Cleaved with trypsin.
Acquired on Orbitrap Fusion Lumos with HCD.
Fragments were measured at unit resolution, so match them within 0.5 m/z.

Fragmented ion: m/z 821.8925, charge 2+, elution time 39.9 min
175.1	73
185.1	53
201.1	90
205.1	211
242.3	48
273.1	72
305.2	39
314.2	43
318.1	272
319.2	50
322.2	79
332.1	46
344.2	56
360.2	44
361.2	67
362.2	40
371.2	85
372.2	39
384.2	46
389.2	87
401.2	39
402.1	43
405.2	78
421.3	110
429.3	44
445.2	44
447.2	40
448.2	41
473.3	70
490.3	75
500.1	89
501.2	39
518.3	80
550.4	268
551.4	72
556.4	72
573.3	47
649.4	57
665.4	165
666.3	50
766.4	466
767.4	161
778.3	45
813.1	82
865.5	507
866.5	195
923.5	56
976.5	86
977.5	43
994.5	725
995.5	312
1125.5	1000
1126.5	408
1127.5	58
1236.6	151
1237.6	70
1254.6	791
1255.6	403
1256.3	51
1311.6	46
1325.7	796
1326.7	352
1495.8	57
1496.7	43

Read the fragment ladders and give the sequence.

At charge 2+, a precursor m/z of 821.8925 gives a neutral mass of 1641.770 Da.

The y ions, taken from the C-terminus, build up from water plus a proton (19.018):
y1 175.1: +156.1 = R
y2 322.2: +147.1 = F
y3 421.3: +99.1 = V
y4 550.4: +129.1 = E
y5 665.4: +115.0 = D
y6 766.4: +101.0 = T
y7 865.5: +99.1 = V
y8 994.5: +129.0 = E
y9 1125.5: +131.0 = M
y10 1254.6: +129.1 = E
y11 1325.7: +71.1 = A
y13 1495.8: +170.1 = possibly A + V, or G + L/I
Intact peptide (MH+) less the final y ion: 147.0 = F

b ions, from the N-terminus, starting at a proton (1.007):
b2 205.1: +204.1 = possibly F + G, or G + M(+15.99)
b3 318.1: +113.0 = L/I
b4 389.2: +71.1 = A
b5 518.3: +129.1 = E
b6 649.4: +131.1 = M
b7 778.3: +128.9 = E

Joining the ladders at b 205.1 and y 1495.8: 57.1 = G

The sequence assigned to this spectrum is FGLAEMEVTDEVFR, and its computed mass is 1641.771 Da. The masses do not tell L from I, so that choice is not read from the ladders.

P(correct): 99%
Fragment ions:
- y(1), 175.1
- b(2), 205.1
- y(2)-NH3, 305.2
- b(3), 318.1
- y(2), 322.2
- a(4), 361.2
- b(4)-H2O, 371.2
- b(4), 389.2
- y(3), 421.3
- a(5), 490.3
- b(5), 518.3
- y(4), 550.4
- y(4)+i, 551.4
- b(6), 649.4
- y(5), 665.4
- y(5)+i, 666.3
- y(6), 766.4
- y(6)+i, 767.4
- b(7), 778.3
- parent-H2O^2, 813.1
- y(7), 865.5
- y(7)+i, 866.5
- y(8)-H2O, 976.5
- y(8), 994.5
- y(8)+i, 995.5
- y(9), 1125.5
- y(9)+i, 1126.5
- y(10)-H2O, 1236.6
- y(10), 1254.6
- y(10)+i, 1255.6
- y(11), 1325.7
- y(11)+i, 1326.7
- y(13), 1495.8
- y(13)+i, 1496.7